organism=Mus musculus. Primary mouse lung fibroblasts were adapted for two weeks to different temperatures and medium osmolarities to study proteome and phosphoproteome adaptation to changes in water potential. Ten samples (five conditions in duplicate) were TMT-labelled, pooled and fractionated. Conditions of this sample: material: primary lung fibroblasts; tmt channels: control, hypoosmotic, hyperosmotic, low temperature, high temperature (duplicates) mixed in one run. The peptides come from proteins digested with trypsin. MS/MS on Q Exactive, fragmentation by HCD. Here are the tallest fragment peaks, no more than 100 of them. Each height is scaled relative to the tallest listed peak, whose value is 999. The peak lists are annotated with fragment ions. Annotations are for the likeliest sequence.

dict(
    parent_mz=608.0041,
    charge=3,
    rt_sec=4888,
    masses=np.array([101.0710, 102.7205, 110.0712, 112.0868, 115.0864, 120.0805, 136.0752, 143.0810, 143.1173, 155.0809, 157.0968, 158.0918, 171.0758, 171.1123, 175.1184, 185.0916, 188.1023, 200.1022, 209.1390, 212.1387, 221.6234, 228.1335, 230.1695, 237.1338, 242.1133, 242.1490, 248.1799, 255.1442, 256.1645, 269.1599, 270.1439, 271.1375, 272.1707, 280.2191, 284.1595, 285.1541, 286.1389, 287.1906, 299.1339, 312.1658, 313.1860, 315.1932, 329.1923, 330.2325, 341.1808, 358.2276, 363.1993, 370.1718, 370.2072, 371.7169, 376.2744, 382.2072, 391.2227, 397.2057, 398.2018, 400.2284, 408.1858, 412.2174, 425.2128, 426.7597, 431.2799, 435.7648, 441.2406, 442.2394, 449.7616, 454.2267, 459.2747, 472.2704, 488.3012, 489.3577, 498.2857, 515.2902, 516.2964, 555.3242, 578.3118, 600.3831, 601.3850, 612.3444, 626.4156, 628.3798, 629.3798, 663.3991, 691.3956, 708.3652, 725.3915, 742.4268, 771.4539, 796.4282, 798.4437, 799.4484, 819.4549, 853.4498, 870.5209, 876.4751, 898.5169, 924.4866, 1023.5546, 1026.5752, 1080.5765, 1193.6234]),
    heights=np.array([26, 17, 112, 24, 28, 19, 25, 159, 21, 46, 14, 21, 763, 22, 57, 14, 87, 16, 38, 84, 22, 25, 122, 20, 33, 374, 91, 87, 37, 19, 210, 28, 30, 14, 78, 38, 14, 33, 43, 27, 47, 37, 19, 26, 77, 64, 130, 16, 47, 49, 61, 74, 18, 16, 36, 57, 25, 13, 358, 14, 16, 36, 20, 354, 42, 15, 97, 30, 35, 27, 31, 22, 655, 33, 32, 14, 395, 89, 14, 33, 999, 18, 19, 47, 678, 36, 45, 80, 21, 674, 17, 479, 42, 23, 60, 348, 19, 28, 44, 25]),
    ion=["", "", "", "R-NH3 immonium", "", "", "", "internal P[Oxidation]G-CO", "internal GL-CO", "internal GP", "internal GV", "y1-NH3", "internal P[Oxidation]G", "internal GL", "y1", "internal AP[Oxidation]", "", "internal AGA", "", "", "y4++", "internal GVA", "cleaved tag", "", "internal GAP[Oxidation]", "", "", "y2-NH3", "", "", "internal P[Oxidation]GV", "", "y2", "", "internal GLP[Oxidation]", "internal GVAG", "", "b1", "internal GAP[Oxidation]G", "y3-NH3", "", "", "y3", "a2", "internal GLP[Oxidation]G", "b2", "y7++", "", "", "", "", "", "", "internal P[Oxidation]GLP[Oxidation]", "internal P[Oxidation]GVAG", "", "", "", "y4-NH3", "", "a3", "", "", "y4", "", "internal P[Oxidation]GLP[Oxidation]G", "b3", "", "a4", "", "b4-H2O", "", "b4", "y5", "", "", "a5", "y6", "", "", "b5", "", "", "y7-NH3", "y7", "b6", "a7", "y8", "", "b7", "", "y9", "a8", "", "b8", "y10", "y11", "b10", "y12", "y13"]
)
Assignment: [TMT6plex]-GATGLP[Oxidation]GVAGAP[Oxidation]GLP[Oxidation]GPR
Reliability: strong, 90%
Other candidates: none in contention
Modifications: a TMT 6/10/11-plex tag on the N-terminus, oxidation on P6, oxidation on P12 and oxidation on P15; Formula: C76[13C]4H133N22[15N]O25; Cleavages seen: 17 of 17; Source protein: Collagen alpha-2(I) chain (Col1a2, Q01149); Protein positions: 316-333; Measured neutral mass: 1820.990 Da; Order not fixed by the main ion series: none